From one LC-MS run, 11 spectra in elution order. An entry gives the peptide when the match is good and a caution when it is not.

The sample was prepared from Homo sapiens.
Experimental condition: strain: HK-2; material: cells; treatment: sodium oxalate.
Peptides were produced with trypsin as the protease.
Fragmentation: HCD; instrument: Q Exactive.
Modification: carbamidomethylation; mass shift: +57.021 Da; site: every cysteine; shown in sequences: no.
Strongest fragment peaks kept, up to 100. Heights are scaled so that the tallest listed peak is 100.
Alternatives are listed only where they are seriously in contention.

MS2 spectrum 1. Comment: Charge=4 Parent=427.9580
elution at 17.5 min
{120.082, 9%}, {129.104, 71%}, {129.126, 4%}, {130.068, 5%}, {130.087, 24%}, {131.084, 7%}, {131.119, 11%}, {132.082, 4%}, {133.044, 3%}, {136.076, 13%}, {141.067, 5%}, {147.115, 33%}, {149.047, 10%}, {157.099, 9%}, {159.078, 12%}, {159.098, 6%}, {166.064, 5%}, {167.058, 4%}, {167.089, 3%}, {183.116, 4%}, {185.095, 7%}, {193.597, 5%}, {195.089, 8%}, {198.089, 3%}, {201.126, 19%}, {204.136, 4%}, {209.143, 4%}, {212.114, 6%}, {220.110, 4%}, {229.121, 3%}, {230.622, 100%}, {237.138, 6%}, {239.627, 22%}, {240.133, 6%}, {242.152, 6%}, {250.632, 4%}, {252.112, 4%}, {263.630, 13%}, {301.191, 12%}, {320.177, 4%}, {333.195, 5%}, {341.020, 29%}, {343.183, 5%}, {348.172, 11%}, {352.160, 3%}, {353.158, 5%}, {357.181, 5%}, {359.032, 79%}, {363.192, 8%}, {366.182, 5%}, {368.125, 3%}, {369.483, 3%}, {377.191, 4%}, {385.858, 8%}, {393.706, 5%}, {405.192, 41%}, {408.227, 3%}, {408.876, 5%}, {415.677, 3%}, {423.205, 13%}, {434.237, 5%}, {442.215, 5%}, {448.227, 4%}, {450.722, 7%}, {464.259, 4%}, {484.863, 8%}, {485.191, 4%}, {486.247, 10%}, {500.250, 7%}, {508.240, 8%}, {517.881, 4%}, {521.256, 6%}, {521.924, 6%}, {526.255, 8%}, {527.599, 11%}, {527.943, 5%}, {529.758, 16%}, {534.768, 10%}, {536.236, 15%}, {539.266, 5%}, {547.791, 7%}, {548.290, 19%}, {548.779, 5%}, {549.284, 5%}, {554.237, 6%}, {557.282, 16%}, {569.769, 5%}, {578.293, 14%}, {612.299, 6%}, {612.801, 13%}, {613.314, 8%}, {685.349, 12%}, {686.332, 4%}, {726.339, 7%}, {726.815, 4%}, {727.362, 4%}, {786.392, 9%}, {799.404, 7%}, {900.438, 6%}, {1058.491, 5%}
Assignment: EVHGMPSANTHNTWK [near certain, 99%]
Calculated mass: 1707.7787 Da
Precursor mass error: +14.1 ppm
Backbone bonds with an ion: 13 of 14
Protein's organism: Homo sapiens
Observed mass: 1707.803 Da
Residues the ladder does not order: E1-V2
Ions assigned: 129.104 y1-H2O, 405.192 b4-H2O, 147.115 y1, 130.087 y1-NH3, 548.290 y4, 201.126 a2, 529.758 y9++, 536.236 b5-H2O, 578.293 y10++, 423.205 b4, 685.349 y5, 348.172 b3-H2O, 486.247 y8++, 786.392 y6, 385.858 y10+++, 450.722 y7++, 554.237 b5, 521.256 y9-NH3++, 900.438 y7, 343.183 y5++, 333.195 y2, 1058.491 y9, 442.215 y7-NH3++, 353.158 NTH internal, 393.706 y6++, 569.769 y10-NH3++, 366.182 b3, 434.237 y3, 229.121 b2

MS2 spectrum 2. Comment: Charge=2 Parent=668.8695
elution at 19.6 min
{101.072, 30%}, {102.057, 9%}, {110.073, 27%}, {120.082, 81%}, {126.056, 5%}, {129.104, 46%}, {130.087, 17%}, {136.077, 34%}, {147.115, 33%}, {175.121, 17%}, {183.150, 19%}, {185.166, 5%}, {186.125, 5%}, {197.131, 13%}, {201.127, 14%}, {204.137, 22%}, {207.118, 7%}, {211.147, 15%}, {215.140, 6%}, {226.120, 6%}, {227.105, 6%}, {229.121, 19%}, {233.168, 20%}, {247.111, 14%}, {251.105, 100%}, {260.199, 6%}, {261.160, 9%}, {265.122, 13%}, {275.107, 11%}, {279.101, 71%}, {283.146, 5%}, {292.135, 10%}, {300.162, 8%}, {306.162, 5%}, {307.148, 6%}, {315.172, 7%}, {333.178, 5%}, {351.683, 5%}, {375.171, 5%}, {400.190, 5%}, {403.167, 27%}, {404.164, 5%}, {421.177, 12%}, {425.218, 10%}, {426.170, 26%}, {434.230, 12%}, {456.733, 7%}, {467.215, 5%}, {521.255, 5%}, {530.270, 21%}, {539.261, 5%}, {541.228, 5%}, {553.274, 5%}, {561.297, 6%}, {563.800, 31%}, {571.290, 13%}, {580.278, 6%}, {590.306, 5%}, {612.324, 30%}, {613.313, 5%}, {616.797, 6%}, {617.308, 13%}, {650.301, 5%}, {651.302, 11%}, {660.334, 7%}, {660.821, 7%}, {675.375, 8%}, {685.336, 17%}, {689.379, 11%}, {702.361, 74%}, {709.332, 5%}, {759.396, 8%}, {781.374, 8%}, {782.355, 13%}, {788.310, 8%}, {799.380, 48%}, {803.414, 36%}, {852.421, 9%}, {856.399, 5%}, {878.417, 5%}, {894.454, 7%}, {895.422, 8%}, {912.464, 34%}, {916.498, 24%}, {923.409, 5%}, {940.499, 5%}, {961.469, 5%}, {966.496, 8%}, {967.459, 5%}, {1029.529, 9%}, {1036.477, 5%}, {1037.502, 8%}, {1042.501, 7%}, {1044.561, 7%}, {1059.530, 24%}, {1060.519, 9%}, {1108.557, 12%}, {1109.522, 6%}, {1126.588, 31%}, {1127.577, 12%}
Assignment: LPPPEQPSSGSLK [near certain, 99%]
Calculated mass: 1335.7034 Da
Precursor mass error: +15.7 ppm
Backbone bonds with an ion: 7 of 12
Protein's organism: Homo sapiens
Observed mass: 1335.724 Da
Residues the ladder does not order: P4-Q6, S8-S11
Ions assigned: 129.104 y1-H2O, 147.115 y1, 1126.588 y11, 563.800 y11++, 612.324 y12++, 101.072 immonium Q, 1059.530 b11-H2O, 183.150 a2, 130.087 y1-NH3, 211.147 b2, 1108.557 y11-H2O, 1060.519 b11-NH3, 102.057 immonium E, 1029.529 y10, 675.375 y7, 759.396 b7, 561.297 y6-NH3, 260.199 y2

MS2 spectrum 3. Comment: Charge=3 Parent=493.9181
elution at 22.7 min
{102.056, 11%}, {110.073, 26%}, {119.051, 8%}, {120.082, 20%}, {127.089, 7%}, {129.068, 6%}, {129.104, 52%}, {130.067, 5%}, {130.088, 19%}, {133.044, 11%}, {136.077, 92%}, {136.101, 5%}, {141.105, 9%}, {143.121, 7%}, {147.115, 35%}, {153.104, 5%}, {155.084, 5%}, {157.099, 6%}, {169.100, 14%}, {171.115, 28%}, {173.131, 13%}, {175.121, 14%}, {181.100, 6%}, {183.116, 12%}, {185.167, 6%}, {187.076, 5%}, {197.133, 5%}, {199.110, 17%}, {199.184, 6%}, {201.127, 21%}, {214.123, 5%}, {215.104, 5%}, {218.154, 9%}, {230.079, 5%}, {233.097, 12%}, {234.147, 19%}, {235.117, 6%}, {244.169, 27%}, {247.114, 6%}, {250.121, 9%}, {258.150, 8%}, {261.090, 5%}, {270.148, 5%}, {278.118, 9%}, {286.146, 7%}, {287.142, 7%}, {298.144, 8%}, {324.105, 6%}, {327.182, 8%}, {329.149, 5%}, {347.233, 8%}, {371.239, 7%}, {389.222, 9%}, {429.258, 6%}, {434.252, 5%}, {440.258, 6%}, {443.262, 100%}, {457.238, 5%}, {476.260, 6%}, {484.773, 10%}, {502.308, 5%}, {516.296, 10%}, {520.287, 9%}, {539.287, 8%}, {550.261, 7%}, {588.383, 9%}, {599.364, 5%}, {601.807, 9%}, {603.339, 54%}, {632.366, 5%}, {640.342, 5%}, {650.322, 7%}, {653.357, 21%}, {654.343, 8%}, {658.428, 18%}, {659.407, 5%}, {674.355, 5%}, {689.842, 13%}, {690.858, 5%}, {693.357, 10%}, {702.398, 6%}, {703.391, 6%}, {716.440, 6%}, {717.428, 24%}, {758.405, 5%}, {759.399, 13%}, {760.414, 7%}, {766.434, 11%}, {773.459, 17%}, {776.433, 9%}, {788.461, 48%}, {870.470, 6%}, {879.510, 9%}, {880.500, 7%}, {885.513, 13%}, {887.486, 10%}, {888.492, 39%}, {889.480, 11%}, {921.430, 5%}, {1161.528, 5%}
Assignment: YNYCLIHNVQR [likely, 75%]
Observed mass: 1478.732 Da
Ions assigned: 136.077 immonium Y, 110.073 immonium H, 653.357 y5, 175.121 y1, 766.434 y6, 133.044 immonium C(cam), 516.296 y4, 879.510 y7, 278.118 b2, 250.121 a2, 520.287 y8++, 601.807 y9++, 327.182 y5++, 650.322 y10-NH3++, 286.146 y2-NH3, 440.258 y7++, 261.090 b2-NH3

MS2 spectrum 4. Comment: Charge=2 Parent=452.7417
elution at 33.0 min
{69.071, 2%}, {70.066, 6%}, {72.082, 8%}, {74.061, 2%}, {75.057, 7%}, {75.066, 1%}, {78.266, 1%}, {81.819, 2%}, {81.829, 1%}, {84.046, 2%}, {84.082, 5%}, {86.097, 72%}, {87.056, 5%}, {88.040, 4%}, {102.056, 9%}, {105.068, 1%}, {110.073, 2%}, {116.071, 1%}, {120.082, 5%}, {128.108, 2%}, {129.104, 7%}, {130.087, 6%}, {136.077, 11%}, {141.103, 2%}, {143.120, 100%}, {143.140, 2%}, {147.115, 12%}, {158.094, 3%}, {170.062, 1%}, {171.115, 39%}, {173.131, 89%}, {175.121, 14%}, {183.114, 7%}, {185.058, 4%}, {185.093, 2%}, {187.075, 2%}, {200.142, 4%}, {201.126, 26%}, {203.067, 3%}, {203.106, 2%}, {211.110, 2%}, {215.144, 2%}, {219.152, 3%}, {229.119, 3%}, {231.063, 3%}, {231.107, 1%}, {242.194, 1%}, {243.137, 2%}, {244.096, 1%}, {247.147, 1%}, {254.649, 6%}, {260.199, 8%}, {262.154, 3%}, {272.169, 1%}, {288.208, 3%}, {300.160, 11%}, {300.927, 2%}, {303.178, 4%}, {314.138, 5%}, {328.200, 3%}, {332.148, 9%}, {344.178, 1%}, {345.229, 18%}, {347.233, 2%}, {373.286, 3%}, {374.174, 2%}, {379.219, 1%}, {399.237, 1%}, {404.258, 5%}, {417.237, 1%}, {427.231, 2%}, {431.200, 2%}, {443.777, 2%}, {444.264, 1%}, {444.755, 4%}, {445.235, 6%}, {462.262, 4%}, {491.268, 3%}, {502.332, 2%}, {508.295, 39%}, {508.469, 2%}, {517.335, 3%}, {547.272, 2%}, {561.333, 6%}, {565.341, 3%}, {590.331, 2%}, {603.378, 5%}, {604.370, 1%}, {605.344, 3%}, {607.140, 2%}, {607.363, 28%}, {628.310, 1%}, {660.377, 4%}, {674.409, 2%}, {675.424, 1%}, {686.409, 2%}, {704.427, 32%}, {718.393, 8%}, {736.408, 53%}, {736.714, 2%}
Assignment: DDLVDSLK [very likely, 85%]
Calculated mass: 903.4549 Da
Precursor mass error: +15.4 ppm
Backbone bonds with an ion: 6 of 7
Protein's organism: Homo sapiens
Observed mass: 903.469 Da
Residues the ladder does not order: none
Ions assigned: 86.097 immonium L/I, 147.115 y1, 260.199 y2, 72.082 immonium V, 129.104 y1-H2O, 445.235 y4-NH3, 130.087 y1-NH3, 561.333 y5, 84.082 immonium K-NH3, 88.040 a1, 462.262 y4, 203.067 a2, 231.063 b2, 674.409 y6, 347.233 y3

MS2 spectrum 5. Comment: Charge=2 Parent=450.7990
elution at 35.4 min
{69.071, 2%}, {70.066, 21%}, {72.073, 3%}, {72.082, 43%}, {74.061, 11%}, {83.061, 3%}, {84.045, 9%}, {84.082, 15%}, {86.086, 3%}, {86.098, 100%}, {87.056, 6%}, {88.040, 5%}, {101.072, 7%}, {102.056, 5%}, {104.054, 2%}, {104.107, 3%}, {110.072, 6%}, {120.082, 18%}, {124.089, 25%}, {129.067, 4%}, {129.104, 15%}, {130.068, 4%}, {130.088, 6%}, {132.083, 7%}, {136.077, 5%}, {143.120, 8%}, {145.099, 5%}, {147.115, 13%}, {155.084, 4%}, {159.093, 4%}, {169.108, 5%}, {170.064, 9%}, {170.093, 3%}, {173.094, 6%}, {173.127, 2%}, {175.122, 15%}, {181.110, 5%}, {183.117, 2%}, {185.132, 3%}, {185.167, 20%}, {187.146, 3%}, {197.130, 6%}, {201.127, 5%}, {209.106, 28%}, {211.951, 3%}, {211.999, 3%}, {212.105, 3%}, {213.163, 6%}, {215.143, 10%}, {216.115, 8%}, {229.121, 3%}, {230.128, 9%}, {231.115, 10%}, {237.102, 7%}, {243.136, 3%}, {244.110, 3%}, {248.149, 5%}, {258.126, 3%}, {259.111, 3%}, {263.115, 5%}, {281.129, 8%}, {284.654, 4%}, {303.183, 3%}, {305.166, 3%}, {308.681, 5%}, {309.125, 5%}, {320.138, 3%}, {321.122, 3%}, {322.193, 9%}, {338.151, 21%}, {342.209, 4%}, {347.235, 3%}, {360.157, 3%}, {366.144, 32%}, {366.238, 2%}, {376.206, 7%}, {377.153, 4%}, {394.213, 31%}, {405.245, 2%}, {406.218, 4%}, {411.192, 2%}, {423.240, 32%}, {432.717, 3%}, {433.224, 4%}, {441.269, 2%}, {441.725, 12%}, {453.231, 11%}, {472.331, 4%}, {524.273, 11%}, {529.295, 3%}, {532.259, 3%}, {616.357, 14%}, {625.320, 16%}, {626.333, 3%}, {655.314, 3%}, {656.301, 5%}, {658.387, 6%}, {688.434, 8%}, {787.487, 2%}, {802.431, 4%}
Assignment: LVEVLVTK [likely, 65%]
Observed mass: 899.583 Da
Ions assigned: 86.098 immonium L/I, 72.082 immonium V, 185.167 a2, 84.082 immonium K-NH3, 129.104 y1-H2O, 147.115 y1, 74.061 immonium T, 84.045 immonium E-H2O, 688.434 y6, 213.163 b2, 130.088 y1-NH3, 102.056 immonium E, 342.209 b3, 347.235 y3, 441.269 b4, 787.487 y7

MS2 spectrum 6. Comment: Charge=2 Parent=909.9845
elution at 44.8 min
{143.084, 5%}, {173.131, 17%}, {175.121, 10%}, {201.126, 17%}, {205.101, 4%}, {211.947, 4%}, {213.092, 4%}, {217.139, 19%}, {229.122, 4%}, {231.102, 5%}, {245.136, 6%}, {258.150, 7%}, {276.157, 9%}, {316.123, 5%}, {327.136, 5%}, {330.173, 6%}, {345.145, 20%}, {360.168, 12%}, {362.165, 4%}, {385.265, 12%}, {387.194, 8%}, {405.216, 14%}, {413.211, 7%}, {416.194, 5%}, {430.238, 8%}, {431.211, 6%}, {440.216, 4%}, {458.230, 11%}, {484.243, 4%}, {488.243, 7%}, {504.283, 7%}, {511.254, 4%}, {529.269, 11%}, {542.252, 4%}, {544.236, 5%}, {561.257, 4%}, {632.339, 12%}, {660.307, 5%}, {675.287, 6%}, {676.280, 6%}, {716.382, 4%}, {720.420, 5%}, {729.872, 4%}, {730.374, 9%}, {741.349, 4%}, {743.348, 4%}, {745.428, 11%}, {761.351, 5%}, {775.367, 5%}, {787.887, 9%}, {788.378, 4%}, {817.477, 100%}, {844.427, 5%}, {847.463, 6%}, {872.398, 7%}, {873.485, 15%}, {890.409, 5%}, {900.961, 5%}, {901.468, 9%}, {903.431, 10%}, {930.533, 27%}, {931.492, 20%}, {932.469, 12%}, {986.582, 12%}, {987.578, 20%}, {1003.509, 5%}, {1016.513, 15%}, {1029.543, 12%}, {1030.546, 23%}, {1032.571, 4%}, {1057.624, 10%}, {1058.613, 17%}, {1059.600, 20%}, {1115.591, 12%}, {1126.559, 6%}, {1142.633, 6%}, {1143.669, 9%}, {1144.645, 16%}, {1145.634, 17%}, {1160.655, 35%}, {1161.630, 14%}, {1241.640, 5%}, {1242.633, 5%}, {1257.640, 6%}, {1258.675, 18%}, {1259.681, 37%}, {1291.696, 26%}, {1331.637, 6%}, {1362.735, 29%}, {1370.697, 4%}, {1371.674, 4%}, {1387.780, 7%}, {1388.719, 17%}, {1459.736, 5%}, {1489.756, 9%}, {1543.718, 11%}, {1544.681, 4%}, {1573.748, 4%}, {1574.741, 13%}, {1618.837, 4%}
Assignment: LSQ(deam)TEDRQLRSSIER [likely, 80%]
Observed mass: 1817.954 Da
Ions assigned: 1259.681 y10, 173.131 a2, 1388.719 y11, 201.126 b2, 1144.645 y9, 175.121 y1, 730.374 y6-NH3, 1489.756 y12, 901.468 precursor-NH3++, 504.283 y4, 413.211 b4-H2O, 431.211 b4, 675.287 b6, 1242.633 y10-NH3, 900.961 precursor-H2O++, 844.427 y14-H2O++, 416.194 b7++, 542.252 b5-H2O, 1370.697 y11-H2O, 1371.674 y11-NH3, 1618.837 y13

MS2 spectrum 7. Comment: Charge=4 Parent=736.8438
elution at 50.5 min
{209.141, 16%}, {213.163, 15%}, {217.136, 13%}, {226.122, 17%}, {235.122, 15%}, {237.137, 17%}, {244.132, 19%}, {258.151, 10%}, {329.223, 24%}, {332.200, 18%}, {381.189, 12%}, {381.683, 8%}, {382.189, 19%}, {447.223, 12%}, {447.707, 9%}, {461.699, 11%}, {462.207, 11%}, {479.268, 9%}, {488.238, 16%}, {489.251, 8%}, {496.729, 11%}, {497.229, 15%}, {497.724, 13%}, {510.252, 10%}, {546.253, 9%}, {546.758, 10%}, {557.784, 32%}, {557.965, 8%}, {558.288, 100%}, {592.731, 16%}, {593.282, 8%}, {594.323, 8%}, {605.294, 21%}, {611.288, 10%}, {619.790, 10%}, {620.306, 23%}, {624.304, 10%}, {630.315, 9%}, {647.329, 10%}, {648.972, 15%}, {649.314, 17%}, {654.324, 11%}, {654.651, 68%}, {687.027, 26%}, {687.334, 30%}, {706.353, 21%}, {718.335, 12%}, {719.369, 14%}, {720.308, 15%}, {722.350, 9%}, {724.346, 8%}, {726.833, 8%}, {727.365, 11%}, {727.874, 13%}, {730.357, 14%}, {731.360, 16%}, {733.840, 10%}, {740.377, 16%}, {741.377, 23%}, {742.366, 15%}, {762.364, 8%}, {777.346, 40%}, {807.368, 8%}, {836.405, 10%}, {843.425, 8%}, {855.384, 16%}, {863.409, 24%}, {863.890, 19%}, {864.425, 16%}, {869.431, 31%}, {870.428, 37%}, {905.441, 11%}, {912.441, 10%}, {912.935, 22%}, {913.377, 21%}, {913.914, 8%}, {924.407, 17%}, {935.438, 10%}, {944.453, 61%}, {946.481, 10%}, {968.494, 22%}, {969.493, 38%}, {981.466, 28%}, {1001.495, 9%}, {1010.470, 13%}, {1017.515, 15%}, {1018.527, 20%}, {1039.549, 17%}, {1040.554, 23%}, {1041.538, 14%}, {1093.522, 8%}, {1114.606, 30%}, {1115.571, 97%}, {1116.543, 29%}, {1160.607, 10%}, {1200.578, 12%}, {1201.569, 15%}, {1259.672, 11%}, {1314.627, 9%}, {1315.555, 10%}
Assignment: TGSHIEHIASHLCLDTDMFGDGTENGK as its M+2 isotope [very likely, 90%]
Calculated mass: 2941.2971 Da
Backbone bonds with an ion: 9 of 26
Protein's organism: Homo sapiens
Observed mass: 2943.346 Da (M+2 peak)
Residues the ladder does not order: T1-H7, I8-A9, S10-C13, L14-D15, T16-D17, G20-D21, G22-T23, E24-K27
Ions assigned: 944.453 b17++, 777.346 y8, 605.294 y6, 382.189 b7++ 13C, 924.407 y9, 447.223 y4, 836.405 b15++, 935.438 b17-H2O++, 946.481 b9, 722.350 b13++, 381.683 b7++, 762.364 b7

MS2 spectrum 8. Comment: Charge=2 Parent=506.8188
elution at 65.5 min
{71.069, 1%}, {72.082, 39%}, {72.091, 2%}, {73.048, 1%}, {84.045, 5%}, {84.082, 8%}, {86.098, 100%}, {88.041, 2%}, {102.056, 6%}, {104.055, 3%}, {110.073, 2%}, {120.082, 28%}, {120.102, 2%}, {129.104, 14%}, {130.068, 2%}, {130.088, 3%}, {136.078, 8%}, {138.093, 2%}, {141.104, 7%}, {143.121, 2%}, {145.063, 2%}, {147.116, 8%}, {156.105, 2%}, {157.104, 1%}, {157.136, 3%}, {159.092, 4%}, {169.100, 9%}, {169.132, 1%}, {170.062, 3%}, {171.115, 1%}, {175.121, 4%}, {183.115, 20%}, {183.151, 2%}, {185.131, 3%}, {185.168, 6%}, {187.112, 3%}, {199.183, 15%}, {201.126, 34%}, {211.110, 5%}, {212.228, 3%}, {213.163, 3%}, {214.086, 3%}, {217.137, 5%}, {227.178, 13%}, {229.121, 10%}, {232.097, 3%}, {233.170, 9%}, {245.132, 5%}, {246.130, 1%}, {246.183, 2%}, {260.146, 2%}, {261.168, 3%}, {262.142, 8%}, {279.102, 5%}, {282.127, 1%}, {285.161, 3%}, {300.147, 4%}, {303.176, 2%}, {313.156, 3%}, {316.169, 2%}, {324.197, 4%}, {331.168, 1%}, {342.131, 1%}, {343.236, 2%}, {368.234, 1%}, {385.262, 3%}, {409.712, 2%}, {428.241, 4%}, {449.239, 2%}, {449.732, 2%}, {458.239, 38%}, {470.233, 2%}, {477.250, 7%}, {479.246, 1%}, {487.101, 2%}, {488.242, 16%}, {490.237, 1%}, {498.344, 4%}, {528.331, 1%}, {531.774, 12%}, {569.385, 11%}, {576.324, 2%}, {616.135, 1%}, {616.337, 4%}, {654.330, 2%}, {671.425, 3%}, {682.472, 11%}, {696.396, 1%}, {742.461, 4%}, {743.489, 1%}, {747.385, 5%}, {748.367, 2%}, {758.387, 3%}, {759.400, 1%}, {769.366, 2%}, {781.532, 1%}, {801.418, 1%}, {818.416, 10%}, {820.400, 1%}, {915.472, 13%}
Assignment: SGSVLALPLR [very likely, 90%]
Calculated mass: 1011.6077 Da
Precursor mass error: +15.2 ppm
Backbone bonds with an ion: 7 of 9
Protein's organism: Homo sapiens
Observed mass: 1011.623 Da
Residues the ladder does not order: S1-G2, P8-L9
Ions assigned: 86.098 immonium L/I, 72.082 immonium V, 569.385 y5, 682.472 y6, 175.121 y1, 498.344 y4, 214.086 b3-H2O, 313.156 b4-H2O, 385.262 y3, 232.097 b3, 145.063 b2, 368.234 y3-NH3, 331.168 b4, 781.532 y7

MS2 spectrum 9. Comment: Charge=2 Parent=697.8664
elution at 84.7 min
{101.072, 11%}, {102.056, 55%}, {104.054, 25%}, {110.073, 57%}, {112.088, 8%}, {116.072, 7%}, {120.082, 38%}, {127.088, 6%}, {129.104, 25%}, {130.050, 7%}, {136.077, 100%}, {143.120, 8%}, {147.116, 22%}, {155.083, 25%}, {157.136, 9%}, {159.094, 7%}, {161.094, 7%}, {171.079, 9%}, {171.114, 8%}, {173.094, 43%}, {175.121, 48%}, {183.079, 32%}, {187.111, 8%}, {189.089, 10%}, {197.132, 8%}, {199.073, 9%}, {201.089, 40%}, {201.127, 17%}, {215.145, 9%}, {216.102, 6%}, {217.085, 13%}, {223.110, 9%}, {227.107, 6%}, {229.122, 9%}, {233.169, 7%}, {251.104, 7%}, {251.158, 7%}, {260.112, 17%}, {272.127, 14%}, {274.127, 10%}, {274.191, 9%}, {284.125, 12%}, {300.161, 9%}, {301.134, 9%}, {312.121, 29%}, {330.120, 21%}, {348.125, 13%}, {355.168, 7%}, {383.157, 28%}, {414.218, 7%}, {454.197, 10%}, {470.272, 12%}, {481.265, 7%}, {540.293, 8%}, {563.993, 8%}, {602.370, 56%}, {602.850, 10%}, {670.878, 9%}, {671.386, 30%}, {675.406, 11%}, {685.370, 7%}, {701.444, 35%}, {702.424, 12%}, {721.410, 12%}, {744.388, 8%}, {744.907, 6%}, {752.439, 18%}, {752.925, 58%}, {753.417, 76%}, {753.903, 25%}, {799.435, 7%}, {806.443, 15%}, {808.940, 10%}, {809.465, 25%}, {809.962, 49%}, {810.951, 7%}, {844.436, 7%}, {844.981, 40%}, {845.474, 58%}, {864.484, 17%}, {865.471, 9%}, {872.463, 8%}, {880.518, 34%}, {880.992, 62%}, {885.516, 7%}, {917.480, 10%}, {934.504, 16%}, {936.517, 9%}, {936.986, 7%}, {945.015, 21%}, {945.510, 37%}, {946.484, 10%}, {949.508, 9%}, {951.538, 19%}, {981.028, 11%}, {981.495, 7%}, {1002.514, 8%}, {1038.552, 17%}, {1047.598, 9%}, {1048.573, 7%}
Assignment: DTMLQMSILGSAK [likely, 80%]
Observed mass: 1393.718 Da
Ions assigned: 129.104 y1-H2O, 104.054 immonium M, 147.116 y1, 330.120 b3-H2O, 201.127 y2-NH3, 934.504 y9, 806.443 y8, 217.085 b2, 348.125 b3, 675.406 y7, 101.072 immonium Q, 917.480 y9-NH3, 189.089 a2, 1047.598 y10, 199.073 b2-H2O

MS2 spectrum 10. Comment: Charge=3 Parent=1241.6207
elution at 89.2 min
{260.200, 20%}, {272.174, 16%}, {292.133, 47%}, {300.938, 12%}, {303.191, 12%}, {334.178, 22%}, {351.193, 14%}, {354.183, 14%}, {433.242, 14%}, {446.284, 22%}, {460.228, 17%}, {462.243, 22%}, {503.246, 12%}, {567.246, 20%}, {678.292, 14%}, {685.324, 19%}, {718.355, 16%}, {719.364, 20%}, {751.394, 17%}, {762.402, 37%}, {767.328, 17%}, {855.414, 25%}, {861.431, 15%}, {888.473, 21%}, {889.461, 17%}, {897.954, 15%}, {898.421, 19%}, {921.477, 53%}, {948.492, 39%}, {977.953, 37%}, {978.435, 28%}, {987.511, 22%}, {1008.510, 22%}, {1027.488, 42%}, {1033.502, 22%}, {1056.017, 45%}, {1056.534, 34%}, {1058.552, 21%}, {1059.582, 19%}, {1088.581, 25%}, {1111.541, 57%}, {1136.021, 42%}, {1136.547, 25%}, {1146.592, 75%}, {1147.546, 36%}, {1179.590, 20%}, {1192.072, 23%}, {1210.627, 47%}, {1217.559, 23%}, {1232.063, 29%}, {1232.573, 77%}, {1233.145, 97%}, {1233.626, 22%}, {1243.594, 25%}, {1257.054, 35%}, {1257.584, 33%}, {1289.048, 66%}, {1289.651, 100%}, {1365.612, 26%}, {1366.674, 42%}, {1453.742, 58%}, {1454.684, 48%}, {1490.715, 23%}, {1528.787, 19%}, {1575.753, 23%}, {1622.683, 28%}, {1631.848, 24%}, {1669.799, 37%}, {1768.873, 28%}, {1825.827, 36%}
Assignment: AVYQPQPHPQPPPYGHCVTDSGVVYSVGMQWLK [near certain, 99%]
Calculated mass: 3721.7810 Da
Precursor mass error: +15.9 ppm
Backbone bonds with an ion: 16 of 32
Protein's organism: Homo sapiens
Observed mass: 3721.840 Da
Residues the ladder does not order: A1-Y3, P5-Q10, Y14-G15, T19-D20, S21-V23, S26-V27, G28-Q30, L32-K33
Ions assigned: 1232.573 y22-NH3++ 13C, 1146.592 b10, 1453.742 y13, 1111.541 y9, 1210.627 y10, 1027.488 b18++, 948.492 y8, 762.402 y6, 1669.799 y15, 977.953 b17++, 1232.063 y22-NH3++, 1768.873 y16, 1192.072 y21++, 462.243 b4, 446.284 y3, 334.178 b3, 1033.502 y18++, 260.200 y2, 719.364 b13++, 460.228 PQPH internal, 897.954 b16++

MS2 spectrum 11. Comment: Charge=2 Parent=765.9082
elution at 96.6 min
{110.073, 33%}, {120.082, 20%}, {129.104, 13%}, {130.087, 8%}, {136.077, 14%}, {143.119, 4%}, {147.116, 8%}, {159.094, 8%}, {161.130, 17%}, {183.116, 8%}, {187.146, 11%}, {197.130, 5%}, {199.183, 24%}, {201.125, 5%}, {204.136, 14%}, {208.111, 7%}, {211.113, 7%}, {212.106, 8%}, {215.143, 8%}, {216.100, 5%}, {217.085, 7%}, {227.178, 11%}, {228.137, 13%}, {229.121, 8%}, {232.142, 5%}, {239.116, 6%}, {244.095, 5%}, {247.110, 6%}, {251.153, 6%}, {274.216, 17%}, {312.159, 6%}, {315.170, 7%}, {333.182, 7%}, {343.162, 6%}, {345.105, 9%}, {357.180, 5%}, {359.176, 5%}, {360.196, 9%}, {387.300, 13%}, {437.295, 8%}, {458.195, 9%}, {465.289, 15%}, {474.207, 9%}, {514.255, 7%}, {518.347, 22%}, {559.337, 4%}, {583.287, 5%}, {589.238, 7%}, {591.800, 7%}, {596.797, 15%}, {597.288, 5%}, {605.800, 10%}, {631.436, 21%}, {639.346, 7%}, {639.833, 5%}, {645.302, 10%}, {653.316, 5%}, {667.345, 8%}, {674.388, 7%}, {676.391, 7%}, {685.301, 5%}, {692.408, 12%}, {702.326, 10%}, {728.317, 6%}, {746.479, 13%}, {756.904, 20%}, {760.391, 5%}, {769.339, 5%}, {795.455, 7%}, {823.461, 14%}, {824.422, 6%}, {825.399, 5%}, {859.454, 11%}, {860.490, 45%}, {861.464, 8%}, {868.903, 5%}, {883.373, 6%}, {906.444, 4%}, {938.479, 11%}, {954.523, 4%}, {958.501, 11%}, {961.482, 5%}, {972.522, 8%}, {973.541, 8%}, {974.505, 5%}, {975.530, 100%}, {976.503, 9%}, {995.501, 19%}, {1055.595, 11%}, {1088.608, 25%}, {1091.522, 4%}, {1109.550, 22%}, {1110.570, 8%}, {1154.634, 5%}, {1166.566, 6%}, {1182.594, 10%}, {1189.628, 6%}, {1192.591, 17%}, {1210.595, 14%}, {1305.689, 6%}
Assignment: QPFWLTLHFEGR [toss-up, 40%] or IIKRGHECDAFGK [long shot, 5%]
Different peptides fit this precursor.
Observed mass: 1529.802 Da
Ions assigned, assuming the first: 110.073 immonium H, 120.082 immonium F, 756.904 precursor-H2O++, 859.454 y7, 645.302 y5, 159.094 immonium W, 972.522 y8, 208.111 b2-H2O, 1305.689 y10, 232.142 y2, 954.523 y8-H2O